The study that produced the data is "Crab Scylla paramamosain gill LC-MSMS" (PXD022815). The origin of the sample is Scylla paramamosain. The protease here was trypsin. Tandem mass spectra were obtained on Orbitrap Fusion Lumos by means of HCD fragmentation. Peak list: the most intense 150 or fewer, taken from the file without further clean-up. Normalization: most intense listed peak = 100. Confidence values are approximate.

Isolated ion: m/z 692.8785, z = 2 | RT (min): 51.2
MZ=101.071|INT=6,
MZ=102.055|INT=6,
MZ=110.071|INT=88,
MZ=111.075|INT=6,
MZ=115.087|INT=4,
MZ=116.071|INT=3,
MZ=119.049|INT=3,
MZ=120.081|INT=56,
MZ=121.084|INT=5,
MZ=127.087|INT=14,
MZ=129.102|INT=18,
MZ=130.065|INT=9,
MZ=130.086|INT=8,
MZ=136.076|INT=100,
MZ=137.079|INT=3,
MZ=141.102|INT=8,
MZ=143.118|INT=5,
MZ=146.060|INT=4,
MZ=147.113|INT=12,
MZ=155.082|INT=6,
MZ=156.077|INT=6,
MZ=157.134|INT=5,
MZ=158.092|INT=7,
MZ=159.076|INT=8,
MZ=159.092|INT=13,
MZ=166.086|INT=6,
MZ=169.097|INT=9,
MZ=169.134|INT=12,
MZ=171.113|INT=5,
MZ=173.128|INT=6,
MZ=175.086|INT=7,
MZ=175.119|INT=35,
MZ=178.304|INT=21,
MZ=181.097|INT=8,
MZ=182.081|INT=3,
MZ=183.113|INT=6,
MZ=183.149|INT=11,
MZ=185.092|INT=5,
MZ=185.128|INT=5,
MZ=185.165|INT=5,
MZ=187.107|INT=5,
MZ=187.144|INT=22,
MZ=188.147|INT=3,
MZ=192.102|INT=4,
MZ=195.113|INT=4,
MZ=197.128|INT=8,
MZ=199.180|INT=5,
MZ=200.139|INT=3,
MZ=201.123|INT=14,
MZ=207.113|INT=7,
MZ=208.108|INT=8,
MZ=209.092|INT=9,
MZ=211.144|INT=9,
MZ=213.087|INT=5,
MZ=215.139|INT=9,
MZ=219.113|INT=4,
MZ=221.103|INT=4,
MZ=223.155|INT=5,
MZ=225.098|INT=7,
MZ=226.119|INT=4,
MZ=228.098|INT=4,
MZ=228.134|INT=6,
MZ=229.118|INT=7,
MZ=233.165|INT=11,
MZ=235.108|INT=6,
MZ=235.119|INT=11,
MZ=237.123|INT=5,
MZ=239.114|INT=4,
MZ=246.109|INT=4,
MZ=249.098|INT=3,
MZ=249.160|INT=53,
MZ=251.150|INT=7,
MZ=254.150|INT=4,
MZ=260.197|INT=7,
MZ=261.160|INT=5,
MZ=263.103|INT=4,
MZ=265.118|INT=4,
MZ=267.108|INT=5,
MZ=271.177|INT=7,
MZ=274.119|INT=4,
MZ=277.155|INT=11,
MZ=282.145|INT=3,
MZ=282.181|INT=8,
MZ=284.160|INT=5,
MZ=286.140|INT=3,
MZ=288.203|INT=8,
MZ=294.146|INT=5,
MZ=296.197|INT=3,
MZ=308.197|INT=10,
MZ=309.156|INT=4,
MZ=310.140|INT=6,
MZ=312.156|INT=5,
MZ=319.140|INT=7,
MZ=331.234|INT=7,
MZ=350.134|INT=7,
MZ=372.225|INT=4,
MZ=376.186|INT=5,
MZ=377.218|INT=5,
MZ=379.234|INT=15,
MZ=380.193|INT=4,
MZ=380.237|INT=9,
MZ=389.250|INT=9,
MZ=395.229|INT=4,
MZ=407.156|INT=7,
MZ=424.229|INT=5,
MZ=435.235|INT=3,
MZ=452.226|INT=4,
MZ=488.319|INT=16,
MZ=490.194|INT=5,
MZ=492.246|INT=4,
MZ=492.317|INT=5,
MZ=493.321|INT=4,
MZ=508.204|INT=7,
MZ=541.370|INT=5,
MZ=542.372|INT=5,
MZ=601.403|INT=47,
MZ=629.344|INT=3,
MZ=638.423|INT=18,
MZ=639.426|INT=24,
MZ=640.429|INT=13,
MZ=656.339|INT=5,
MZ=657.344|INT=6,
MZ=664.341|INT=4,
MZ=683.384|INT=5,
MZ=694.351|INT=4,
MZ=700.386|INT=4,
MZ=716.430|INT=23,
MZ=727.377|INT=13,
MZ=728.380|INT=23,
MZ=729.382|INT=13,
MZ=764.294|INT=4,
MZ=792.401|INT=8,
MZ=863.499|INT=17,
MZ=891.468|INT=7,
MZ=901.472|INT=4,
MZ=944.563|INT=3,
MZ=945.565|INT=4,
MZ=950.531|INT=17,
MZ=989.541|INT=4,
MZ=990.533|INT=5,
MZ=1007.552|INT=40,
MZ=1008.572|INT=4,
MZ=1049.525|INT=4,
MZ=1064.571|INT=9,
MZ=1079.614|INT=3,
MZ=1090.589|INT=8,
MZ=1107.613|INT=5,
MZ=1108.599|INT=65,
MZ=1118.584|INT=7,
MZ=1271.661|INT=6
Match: LYTGSFDIVTLR
ID confidence: high, 99%
Mods: none | Precursor error: +1.9 ppm | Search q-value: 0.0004 | Source protein: Alanine--glyoxylate aminotransferase 2, mitochondrial (O3P69_016896, A0AAW0T145) | Taxon: Scylla paramamosain | Precursor neutral mass: 1383.742 Da
Annotation:
120.081 → immonium F
121.084 → immonium F+i
136.076 → immonium Y
137.079 → immonium Y+i
158.092 → y1-NH3
159.076 → TG internal
173.128 → VT-CO internal
175.119 → y1
183.113 → VT-H2O internal
187.144 → TL-CO internal
188.147 → TL-CO internal+i
197.128 → TL-H2O internal
201.123 → VT internal
207.113 → SF-CO internal
215.139 → TL internal
228.098 → TGS-H2O internal
229.118 → DI internal
235.108 → SF internal
237.123 → YT-CO internal
246.109 → TGS internal
249.160 → a2
263.103 → FD internal
265.118 → YT internal
271.177 → y2-NH3
277.155 → b2
288.203 → y2
350.134 → SFD internal
372.225 → y3-NH3
376.186 → FDI internal
389.250 → y3
407.156 → GSFD internal
488.319 → y4
601.403 → y5
716.430 → y6
863.499 → y7
950.531 → y8
989.541 → y9-H2O
990.533 → y9-NH3
1007.552 → y9
1090.589 → y10-H2O
1108.599 → y10
1271.661 → y11